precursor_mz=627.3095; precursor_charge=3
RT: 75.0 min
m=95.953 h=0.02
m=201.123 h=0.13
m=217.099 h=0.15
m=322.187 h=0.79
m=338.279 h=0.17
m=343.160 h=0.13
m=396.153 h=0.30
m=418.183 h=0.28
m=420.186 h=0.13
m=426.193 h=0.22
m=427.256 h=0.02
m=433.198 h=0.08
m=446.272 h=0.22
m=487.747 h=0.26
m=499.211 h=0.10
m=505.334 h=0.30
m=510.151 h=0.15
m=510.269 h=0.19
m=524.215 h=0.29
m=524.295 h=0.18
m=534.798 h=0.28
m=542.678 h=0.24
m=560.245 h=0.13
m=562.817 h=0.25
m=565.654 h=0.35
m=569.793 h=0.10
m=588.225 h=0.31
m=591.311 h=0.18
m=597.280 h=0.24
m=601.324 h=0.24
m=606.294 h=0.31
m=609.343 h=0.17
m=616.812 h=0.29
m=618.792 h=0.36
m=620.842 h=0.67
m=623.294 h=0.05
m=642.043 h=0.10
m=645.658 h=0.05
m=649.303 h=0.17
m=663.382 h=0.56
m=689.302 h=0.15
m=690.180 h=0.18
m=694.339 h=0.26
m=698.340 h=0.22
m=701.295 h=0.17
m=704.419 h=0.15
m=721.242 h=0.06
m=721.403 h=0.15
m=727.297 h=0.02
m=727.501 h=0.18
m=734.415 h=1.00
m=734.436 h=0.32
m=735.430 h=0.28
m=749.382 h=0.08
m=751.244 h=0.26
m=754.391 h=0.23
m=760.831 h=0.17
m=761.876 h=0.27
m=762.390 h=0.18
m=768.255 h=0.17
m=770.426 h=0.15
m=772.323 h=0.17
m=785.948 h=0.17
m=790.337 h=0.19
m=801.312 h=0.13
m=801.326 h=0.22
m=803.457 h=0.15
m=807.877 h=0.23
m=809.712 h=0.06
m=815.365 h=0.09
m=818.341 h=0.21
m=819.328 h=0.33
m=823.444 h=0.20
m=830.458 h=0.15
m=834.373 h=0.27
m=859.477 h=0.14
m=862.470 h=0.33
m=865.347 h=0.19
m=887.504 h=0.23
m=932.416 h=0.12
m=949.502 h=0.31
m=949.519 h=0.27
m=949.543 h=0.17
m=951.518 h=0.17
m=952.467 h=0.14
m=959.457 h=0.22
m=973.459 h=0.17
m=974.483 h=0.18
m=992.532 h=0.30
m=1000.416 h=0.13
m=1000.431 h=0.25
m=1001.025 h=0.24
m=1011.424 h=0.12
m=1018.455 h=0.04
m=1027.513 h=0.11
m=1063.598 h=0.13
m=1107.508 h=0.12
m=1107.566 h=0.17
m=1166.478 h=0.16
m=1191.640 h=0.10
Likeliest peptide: VMNTNEEISQAILDFR
How sure: near certain
Could also be: -
Precursor error: -4.2 ppm; From protein: Pirin (PIR, O00625); Location: 257-272; Neutral mass: 1878.907 Da; Peptide ends: one end was not made by the enzyme
Ions assigned: y2 at 322.187, y3-NH3 at 420.186, b5 at 560.245, y5 at 663.382, b6 at 689.302, y6 at 734.415, a7 at 790.337, b7-NH3 at 801.312, b7 at 818.341, y7 at 862.470, y8 at 949.502, b9-H2O at 1000.431, b9 at 1018.455, y10 at 1191.640

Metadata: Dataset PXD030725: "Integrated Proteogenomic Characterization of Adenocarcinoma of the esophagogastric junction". Sample origin: Homo sapiens. Conditions of this sample: material: esophagogastric junction tissue. Proteolytic enzyme: trypsin. Tandem mass spectra were obtained on autoflex.